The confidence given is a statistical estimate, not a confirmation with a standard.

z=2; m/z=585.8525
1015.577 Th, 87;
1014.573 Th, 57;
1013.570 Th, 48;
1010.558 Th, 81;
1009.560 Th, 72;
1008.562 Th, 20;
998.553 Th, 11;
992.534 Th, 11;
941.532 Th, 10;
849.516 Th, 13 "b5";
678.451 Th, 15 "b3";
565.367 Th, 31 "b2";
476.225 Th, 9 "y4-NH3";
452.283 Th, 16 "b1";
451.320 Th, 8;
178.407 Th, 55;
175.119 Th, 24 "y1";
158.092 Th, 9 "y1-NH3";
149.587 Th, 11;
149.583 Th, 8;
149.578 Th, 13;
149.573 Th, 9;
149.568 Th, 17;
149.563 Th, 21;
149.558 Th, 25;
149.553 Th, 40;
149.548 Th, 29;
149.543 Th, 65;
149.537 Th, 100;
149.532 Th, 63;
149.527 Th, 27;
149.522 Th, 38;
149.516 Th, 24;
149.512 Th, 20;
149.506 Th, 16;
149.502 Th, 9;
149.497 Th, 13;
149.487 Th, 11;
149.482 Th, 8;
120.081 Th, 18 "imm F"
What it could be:
* (tmtpro)-FLLNGFR	probable
Molecular formula: C50[13C]7H88N12[15N]2O12
Calculated mass: 1169.6882 Da
Mass error: +1.9 ppm
Bond coverage: 5 of 6
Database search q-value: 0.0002
Protein: RAF proto-oncogene serine/threonine-protein kinase (RAF1, P04049)
Position in protein: 158-164
Taxon: Homo sapiens
Residues the ladder does not order: N4-G5

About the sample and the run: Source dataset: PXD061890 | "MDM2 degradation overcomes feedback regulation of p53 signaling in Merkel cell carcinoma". The sample was obtained from Homo sapiens. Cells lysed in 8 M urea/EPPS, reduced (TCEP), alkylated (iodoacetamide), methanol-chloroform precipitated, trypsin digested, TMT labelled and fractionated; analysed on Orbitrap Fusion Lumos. The digesting enzyme was trypsin. Recorded with HCD fragmentation (instrument: Orbitrap Fusion Lumos).